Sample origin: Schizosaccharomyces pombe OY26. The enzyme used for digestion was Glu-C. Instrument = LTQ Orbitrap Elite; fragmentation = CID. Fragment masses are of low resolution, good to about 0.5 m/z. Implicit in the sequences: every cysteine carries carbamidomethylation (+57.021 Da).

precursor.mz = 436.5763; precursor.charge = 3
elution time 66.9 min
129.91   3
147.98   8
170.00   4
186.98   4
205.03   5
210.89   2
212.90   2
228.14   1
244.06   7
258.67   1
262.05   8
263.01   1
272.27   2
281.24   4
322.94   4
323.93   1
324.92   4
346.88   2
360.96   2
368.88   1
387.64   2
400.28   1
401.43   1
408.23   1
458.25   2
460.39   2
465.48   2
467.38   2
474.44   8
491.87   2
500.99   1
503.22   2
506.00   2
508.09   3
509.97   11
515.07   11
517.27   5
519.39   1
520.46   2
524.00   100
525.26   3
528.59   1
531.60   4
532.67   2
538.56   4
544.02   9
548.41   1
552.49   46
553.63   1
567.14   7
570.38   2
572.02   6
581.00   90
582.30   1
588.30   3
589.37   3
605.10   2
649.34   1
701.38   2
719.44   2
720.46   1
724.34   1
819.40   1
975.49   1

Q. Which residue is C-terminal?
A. Glutamate [E].

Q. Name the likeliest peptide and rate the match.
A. VKTIFMRAVGGE
Estimated confidence: 0.99
Next best: none in contention

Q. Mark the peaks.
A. y1 147.98, y2 205.03, y3 262.05, y6 588.30, y7 719.44, b5 589.37, b8²⁺ 474.44, b9²⁺ 524.00, b10²⁺ 552.49, b11²⁺ 581.00, y1-H2O 129.91, y2-H2O 186.98, y3-H2O 244.06, b9-H2O²⁺ or b9-NH3²⁺ 515.07

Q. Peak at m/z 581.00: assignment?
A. m/z 581.00 represents b11²⁺, namely the first 11 residues (VKTIFMRAVGG), charge 2+.